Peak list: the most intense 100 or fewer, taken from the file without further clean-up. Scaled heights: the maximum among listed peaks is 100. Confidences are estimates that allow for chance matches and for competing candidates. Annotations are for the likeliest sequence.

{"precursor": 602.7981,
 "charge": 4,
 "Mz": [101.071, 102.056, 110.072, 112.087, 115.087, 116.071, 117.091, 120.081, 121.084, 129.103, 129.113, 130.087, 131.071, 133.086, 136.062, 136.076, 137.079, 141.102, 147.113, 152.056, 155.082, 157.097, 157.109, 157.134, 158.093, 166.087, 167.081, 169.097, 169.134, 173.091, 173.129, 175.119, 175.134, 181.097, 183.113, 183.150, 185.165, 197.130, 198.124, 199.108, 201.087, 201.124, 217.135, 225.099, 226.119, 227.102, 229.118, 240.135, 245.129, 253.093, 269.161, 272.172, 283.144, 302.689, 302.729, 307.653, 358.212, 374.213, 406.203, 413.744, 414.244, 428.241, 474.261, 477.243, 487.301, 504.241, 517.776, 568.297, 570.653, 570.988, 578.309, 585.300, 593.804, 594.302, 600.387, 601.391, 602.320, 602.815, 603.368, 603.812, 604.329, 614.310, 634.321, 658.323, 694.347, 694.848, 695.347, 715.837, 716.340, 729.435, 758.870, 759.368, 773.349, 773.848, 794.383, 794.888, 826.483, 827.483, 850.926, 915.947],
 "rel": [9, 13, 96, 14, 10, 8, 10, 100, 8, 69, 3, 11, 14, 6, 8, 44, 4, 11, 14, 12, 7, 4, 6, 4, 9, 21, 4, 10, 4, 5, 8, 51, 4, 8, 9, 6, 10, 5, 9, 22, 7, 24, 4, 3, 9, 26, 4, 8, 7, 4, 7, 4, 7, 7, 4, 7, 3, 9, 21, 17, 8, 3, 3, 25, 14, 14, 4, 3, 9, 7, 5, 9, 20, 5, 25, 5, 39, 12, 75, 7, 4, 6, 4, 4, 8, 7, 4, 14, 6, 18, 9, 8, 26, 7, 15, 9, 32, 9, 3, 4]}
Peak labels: 175.119 [y1]; 406.203 [y4]; 477.243 [y5]; 614.310 [y6]; 307.653 [y6 2+]; 694.347 [y13 2+]; 758.870 [y14 2+]; 794.383 [y15 2+]; 850.926 [y16 2+]; 634.321 [y18 3+]; 157.109 [y1-H2O]; 158.093 [y1-NH3]; 245.129 [y2-NH3]; 166.087 [y3-H2O 2+]; 185.165 [a2]; 578.309 [parent-H3PO4 4+]; 101.071 [immonium Q]; 102.056 [immonium E]; 110.072 [immonium H]; 112.087 [immonium R-NH3]; 120.081 [immonium F]; 129.113 [immonium R]; 121.084 [immonium F isotope]; 694.848 [y13 2+ isotope]; 695.347 [y13 2+ 2nd isotope]; 759.368 [y14 2+ isotope]; 794.888 [y15 2+ isotope]
Match: VLS(ph)KAELAEFQRPASSHAGSSR
Posterior probability: 0.99
Chemical formula: C99H163N32O36P
Calculated mass: 2407.1645 Da
Matched intensity: 36%
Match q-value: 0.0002
Protein: Uncharacterized protein (NCU06758, Q1K8T1)
Species: Neurospora crassa
Observed mass: 2407.163 Da
Order taken from the database: V1-K4, A5-E6, F10-S16, G19-S21

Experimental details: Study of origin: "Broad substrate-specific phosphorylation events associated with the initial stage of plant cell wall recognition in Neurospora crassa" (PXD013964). The biological material was derived from Neurospora crassa. Sample details: strain: FGSC 2489; genotype: wild type; medium: Vogel's salts, pre-grown on 2% sucrose; treatment: D-galacturonic acid + L-rhamnose; dose: 1 mM each; time: 2 minute; extract: IMAC phosphopeptide enrichment. The digesting enzyme was trypsin. Mass spectrometer: Q Exactive.